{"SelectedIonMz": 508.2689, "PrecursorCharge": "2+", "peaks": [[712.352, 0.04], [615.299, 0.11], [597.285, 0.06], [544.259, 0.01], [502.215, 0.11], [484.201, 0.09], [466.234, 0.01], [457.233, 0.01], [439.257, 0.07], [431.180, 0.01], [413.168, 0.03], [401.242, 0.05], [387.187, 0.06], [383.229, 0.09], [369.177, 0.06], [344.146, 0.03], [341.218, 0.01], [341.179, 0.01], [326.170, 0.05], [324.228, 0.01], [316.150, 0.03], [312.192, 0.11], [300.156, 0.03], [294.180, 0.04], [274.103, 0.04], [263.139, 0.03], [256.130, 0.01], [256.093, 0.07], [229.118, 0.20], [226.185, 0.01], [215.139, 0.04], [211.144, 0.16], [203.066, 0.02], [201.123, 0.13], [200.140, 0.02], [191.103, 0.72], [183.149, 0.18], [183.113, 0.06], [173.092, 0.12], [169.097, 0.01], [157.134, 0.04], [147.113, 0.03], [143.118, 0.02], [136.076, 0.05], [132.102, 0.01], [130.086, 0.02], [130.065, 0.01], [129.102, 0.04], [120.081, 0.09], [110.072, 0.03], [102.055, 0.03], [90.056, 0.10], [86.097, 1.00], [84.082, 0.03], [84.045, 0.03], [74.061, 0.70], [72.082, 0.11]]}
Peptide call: LDIDSAPITA
Est. probability: 99%
Mods: none; Chemical formula: C44H74N10O17; Calculated mass: 1014.5233 Da; Precursor mass error: -0.1 ppm; Backbone bonds with an ion: 7 of 9; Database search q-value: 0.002; Protein's organism: Mus musculus; Measured neutral mass: 1014.523 Da; Peptide ends: one end was not made by the enzyme; Order not shown by the fragments: L1-D2, I3-D4
Identified fragments: 74.061: imm T | 86.097: imm L/I | 90.056: y1 | 169.097: int. AP | 173.092: y2-H2O | 183.149: int. PI-CO | 191.103: y2 | 201.123: a2 | 203.066: int. DS | 211.144: int. PI | 215.139: int. IT | 229.118: b2 | 256.093: int. DSA-H2O | 256.130: int. SAP | 274.103: int. DSA | 294.180: int. PIT-H2O | 312.192: int. PIT | 316.150: int. IDS | 344.146: int. DID | 383.229: y4-H2O | 387.187: int. IDSA | 401.242: y4 | 431.180: int. DIDS | 457.233: b4 | 544.259: b5 | 597.285: b6-H2O | 615.299: b6 | 712.352: b7

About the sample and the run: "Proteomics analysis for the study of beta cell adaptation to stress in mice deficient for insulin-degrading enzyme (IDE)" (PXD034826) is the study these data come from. The analysed material came from Mus musculus. The study asks how deficiency of insulin-degrading enzyme (IDE) affects protein homeostasis and the unfolded protein response in pancreatic beta cells. Islets from three IDE knockout and three wild-type non-obese diabetic (NOD) mice were compared by label-free proteomics, each sample injected three times. Digestion: trypsin. Acquisition instrument: timsTOF. Processing: isotope clusters collapsed and converted to charge 1; other peaks left as measured.